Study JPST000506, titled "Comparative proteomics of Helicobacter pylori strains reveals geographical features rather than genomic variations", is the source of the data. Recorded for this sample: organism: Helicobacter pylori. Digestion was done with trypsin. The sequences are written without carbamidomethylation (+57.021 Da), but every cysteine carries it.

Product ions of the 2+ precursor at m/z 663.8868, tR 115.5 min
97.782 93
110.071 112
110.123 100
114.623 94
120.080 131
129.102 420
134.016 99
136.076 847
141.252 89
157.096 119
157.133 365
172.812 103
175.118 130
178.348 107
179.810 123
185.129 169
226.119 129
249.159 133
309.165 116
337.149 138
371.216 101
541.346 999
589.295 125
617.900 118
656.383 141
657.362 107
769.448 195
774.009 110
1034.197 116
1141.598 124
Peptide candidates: {"ALENKLDPVIGR via the M+2 peak": 0.90}
Chemical formula: C58H101N17O18
Calculated mass: 1323.7510 Da
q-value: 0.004
Order not fixed by the main ion series: A1-L2, E3-K5, P8-G11
Fragment ions: {"157.13": "a2+", "175.12": "y1+", "185.13": "b2+", "541.35": "y5+", "656.38": "y6+", "769.45": "y7+"}